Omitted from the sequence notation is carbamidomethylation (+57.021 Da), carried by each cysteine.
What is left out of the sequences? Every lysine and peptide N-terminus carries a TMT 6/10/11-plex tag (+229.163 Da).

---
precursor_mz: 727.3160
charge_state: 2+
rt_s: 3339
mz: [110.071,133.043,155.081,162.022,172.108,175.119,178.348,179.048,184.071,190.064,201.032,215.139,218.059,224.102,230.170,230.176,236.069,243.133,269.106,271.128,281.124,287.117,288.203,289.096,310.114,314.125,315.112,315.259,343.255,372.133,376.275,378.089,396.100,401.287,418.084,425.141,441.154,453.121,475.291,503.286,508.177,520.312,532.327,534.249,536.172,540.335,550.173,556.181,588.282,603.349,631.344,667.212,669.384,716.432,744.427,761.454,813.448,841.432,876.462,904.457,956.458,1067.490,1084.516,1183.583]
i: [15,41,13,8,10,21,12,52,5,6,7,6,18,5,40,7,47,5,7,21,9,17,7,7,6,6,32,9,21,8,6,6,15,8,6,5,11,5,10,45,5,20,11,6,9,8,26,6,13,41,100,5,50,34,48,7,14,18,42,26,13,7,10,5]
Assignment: LCQLCPGCGC
Estimated confidence: very high, 99%
Formula: C54[13C]4H97N16[15N]O18S4
Theoretical neutral mass: 1452.6185 Da
Mass error: -0.7 ppm
Bond coverage: 9 of 9
Measured neutral mass: 1452.617 Da
Termini: one end was not made by the enzyme
Order taken from the database: none
What each peak is: y1 at 179.048, y2 at 236.069, y3 at 396.100, y4 at 453.121, y5 at 550.173, b1 at 343.255, b2 at 503.286, b3 at 631.344, b4 at 744.427, b5 at 904.457, y2-H2O at 218.059, y3-H2O at 378.089, a1 at 315.259, a2 at 475.291, a3 at 603.349, a4 at 716.432, a5 at 876.462, internal PG at 155.081, internal CQ at 289.096, internal CPG at 315.112, internal PGCG at 372.133, imm C(cam) at 133.043, cleaved tag at 230.170

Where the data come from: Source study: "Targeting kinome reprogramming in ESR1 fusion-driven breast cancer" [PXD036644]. Organisms in this study: Homo sapiens and Mus musculus. Sample conditions: material: patient-derived xenograft tumor; clinical group: ER-positive breast cancer; fraction: 04. Digestion was done with trypsin. Measured on LTQ Orbitrap (HCD).